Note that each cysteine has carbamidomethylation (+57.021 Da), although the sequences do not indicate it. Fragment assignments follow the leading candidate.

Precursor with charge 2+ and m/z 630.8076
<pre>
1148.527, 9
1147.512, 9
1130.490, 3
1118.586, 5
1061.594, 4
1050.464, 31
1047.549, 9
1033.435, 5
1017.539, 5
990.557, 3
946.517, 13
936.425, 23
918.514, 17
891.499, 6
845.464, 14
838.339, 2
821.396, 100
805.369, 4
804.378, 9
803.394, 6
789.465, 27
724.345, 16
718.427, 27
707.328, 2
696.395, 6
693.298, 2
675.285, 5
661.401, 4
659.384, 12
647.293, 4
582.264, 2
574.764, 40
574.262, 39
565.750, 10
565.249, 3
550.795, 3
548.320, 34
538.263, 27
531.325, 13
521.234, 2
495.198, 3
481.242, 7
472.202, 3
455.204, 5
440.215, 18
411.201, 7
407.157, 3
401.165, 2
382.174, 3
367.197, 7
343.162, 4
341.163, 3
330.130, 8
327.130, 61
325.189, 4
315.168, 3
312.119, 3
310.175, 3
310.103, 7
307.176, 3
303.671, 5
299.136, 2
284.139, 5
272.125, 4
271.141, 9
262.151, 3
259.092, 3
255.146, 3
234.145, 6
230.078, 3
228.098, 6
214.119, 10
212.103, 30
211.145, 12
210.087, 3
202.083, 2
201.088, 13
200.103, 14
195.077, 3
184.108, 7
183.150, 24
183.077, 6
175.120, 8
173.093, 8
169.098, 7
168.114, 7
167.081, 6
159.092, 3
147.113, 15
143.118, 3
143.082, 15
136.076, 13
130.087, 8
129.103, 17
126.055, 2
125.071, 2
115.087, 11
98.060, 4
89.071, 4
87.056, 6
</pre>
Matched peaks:
* 147.113 = y1
* 310.175 = y2
* 367.197 = y3
* 481.242 = y4
* 538.263 = y5
* 724.345 = y6
* 821.396 = y7
* 411.201 = y7++
* 936.425 = y8
* 1050.464 = y9
* 1147.512 = y10
* 574.262 = y10++
* 211.145 = b2
* 325.189 = b3
* 440.215 = b4
* 129.103 = y1-H2O
* 130.087 = y1-NH3
* 521.234 = y5-NH3
* 804.378 = y7-NH3
* 1033.435 = y9-NH3
* 1130.490 = y10-NH3
* 565.750 = y10-NH3++
* 307.176 = b3-H2O
* 183.150 = a2
* 327.130 = internal PND
* 341.163 = internal PWG
* 455.204 = internal PWGN
* 675.285 = internal PWGNGY
* 87.056 = Imm-N
* 136.076 = Imm-Y
* 159.092 = Imm-W
* 574.764 = y10++ M+1
Potential peptides:
- LPNDPWGNGYK	99%
Chemical formula: C58H81N15O17 | Precursor mass error: +5.7 ppm | Explained intensity: 52% | Backbone bonds with an ion: 10 of 10 | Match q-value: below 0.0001 | Observed mass: 1259.601 Da | Stretches of unproven order: none
Probably mixed in: AAAEEAGLPLYR, 2+, precursor 630.84. Ions: b2 143.082, y1 175.120, b3 214.119, b4 343.162, b5 472.202, y4 548.320, y5 661.401, y6 718.427, y7 789.465, y9 1047.549, y10 1118.586

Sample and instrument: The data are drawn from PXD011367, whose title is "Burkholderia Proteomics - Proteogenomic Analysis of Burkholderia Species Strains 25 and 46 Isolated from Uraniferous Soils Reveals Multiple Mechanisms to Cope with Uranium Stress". The biological source of the sample is Burkholderia sp. H5.7(2011). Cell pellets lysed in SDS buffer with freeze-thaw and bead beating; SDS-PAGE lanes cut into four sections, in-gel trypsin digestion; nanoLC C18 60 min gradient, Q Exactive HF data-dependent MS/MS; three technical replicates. Sample conditions: strain: SRS-46; genome: SAMN08567954; material: cells; treatment: untreated (no uranium); dose: 0 µM uranium; time: 1 day; medium: 4 M medium with 0.04% yeast extract. For digestion, trypsin was used.